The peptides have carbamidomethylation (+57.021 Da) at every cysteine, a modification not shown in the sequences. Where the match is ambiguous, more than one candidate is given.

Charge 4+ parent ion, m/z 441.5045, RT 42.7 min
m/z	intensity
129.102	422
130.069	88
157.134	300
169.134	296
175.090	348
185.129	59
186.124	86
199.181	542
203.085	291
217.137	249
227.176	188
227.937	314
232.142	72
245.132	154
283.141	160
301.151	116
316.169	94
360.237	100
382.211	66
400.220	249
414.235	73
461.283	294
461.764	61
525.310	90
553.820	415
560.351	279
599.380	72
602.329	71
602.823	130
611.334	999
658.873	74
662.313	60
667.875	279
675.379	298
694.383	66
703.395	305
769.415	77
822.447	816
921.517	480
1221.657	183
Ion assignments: [(232.14, "y2"), (360.24, "y3"), (461.28, "y4"), (560.35, "y5"), (675.38, "y6"), (822.45, "y7"), (921.52, "y8"), (525.31, "y9++"), (553.82, "y10++"), (1221.66, "y11"), (611.33, "y11++"), (667.88, "y12++"), (703.40, "y13++"), (227.18, "b2"), (602.33, "b11++"), (602.82, "y11-NH3++"), (658.87, "y12-H2O++"), (694.38, "y13-H2O++"), (199.18, "a2"), (157.13, "int. AI-CO"), (175.09, "int. MA-CO"), (185.13, "int. AI"), (186.12, "int. GK"), (203.09, "int. MA"), (217.14, "int. LM-CO"), (245.13, "int. LM"), (301.15, "int. N[+0.9840]GK"), (316.17, "int. LMA"), (400.22, "int. N[+0.9840]GKV"), (414.24, "int. IN[+0.9840]GK")]
Rank 1: ILMAIN[+0.9840]GKVFDVTKGR
ID confidence: high
Elemental formula: C79H135N21O22S | Theoretical neutral mass: 1761.9811 Da | Error: +4.4 ppm | Intensity explained: 83% | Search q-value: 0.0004

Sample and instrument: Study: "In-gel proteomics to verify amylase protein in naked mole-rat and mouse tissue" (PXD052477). Species in the dataset: Mus musculus and Heterocephalus glaber. Conditions of this sample: extract: in-gel tryptic digest. Protease used: trypsin. Fragmentation: HCD; instrument: Orbitrap Exploris 480.